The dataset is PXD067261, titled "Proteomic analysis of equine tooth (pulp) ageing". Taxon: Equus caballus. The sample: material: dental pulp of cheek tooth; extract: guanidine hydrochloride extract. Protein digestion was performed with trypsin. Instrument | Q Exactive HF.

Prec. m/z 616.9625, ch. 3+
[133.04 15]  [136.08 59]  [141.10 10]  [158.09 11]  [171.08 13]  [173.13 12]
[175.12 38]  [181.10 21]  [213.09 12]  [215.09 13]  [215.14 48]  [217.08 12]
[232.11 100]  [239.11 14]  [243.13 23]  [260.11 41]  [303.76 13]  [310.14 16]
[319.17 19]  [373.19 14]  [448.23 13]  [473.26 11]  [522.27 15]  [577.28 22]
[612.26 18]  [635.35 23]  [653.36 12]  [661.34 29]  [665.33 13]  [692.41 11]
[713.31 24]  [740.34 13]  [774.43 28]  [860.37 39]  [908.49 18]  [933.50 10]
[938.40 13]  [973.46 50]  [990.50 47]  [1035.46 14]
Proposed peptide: LTHTSLPPDM(ox)YEC(cam)LR
How sure: 0.90
PTMs: oxidation on M10 and carbamidomethylation on C13
Chemical formula: C79H125N21O26S2
Calculated monoisotopic mass: 1847.8546 Da
Bond coverage: 6 of 14
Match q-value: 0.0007
Matched peaks:
175.12: y1
448.23: y3
577.28: y4
740.34: y5
215.14: b2
653.36: b6
158.09: y1-NH3
938.40: y7-CH4SO
1035.46: y8-CH4SO
522.27: b5-H2O
635.35: b6-H2O
310.14: int(PPD)
133.04: immonium C(cam)
136.08: immonium Y
Probably mixed in: C(cam)VLFTYGGC(cam)R, charge 2, m/z 616.78; its peaks: b2 260.11, b3 373.19, y5 612.26, y6 713.31, y7 860.37, y8 973.46